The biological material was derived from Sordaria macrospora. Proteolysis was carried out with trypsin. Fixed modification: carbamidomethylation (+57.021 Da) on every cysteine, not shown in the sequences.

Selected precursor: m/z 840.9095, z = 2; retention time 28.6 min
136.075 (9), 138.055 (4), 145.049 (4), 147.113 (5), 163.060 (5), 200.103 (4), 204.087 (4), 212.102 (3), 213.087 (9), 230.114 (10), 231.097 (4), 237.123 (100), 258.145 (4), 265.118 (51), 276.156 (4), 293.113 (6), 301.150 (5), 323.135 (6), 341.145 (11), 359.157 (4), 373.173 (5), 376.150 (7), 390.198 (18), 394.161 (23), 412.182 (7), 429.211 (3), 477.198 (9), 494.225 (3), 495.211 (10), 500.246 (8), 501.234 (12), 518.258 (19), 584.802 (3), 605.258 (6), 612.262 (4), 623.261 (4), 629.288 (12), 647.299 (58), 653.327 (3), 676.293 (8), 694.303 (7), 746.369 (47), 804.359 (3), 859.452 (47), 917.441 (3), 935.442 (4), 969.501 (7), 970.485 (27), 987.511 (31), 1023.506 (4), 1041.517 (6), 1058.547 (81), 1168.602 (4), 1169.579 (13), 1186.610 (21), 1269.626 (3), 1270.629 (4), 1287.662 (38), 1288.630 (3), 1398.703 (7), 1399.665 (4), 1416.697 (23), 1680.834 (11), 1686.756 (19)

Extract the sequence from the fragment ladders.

The precursor is at m/z 840.9095, its charge is 2+, and its neutral mass is 1679.804 Da.

y ions: C-terminus first, starting mass water plus a proton (19.018):
y1 147.113: +128.095 = K
y2 276.156: +129.043 = E
y3 390.198: +114.042 = N
y4 518.258: +128.060 = Q
y5 647.299: +129.041 = E
y6 746.369: +99.070 = V
y7 859.452: +113.083 = L/I
y8 987.511: +128.059 = Q
y9 1058.547: +71.036 = A
y10 1186.610: +128.063 = Q
y11 1287.662: +101.052 = T
y12 1416.697: +129.035 = E
Remaining mass between the last y ion and MH+: 264.11 = a gap that may be T + Y (this step gives no order)

Start at 1.007 (a proton) and follow the b series from the N-terminus:
b2 265.118: +264.111 = a gap that may be T + Y (this step gives no order)
b3 394.161: +129.043 = E
b4 495.211: +101.050 = T
b5 623.261: +128.050 = Q
b6 694.303: +71.042 = A
b8 935.442: +241.139 = a gap that may be L/I + Q (this step gives no order)

Sequence with mass gaps: [264.111]ETQAQLVEQNEK. L = Leu or Ile.

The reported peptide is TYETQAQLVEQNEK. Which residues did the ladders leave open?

TY weighs 264.111, for the gap of 264.111.
Peptide mass: 1679.800 Da (calculated).

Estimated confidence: almost certain
Fragment assignments:
y1 147.113
y2 276.156
y3 390.198
y4 518.258
y5 647.299
y6 746.369
y7 859.452
y8 987.511
y9 1058.547
y10 1186.610
y11 1287.662
y12 1416.697
b2 265.118
b3 394.161
b4 495.211
b5 623.261
b6 694.303
b8 935.442
y2-H2O 258.145
y3-NH3 373.173
y4-H2O 500.246
y4-NH3 501.234
y5-H2O 629.288
y8-H2O 969.501
y8-NH3 970.485
y9-NH3 1041.517
y10-H2O 1168.602
y10-NH3 1169.579
y10-H2O²⁺ 584.802
y11-NH3 1270.629
y12-NH3 1399.665
b3-H2O 376.150
b4-H2O 477.198
b5-H2O 605.258
b6-H2O 676.293
b7-H2O 804.359
b8-H2O 917.441
a2 237.123
internal QA 200.103
internal TQ-H2O 212.102
internal ET-H2O 213.087
internal TQ 230.114
internal ET 231.097
internal YE 293.113
internal TQA 301.150
internal ETQ-H2O 341.145
internal ETQ 359.157
internal TQAQ 429.211
immonium Y 136.075